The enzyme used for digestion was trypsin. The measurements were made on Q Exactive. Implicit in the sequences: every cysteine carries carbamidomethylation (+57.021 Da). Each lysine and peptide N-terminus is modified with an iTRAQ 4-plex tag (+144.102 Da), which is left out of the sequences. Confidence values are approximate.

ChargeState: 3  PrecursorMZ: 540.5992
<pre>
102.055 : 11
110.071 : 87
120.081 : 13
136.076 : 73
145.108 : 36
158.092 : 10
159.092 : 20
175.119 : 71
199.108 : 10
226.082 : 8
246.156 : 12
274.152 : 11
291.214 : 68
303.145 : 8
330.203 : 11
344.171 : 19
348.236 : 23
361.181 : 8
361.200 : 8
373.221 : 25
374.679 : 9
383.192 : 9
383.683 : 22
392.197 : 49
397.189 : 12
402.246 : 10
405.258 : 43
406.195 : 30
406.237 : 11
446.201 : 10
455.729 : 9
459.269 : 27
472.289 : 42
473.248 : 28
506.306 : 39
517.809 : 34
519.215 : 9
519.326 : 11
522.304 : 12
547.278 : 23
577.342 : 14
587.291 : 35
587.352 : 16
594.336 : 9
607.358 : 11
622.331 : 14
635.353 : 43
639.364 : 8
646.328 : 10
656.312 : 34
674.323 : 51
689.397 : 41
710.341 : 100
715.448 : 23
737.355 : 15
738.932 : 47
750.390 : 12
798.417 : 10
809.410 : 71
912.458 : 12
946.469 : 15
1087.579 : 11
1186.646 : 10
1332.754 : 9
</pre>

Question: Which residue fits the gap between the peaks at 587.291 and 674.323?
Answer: That is a gap of 87.032, so it matches serine (S) (residue mass 87.032).

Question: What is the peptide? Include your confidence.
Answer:
- EAQNSHVYWWR	99%

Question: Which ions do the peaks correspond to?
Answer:
- y1, 175.119
- y2, 361.200
- y3, 547.278
- y4, 710.341
- y5, 809.410
- y6, 946.469
- b1, 274.152
- b3, 473.248
- b4, 587.291
- b5, 674.323
- b6++, 406.195
- b7++, 455.729
- y1-NH3, 158.092
- y2-NH3, 344.171
- b5-H2O, 656.312
- b6-H2O++, 397.189
- a1, 246.156
- a5, 646.328
- immonium E, 102.055
- immonium H, 110.071
- immonium Y, 136.076
- immonium W, 159.092
- intact tag, 145.108

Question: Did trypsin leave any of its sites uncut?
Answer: Zero missed sites.

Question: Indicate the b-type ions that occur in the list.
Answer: b1, b3, b4, b5, b6 and b7.

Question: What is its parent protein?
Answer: Polymerase delta-interacting protein 2 (Poldip2, Q91VA6), residues 254 to 264.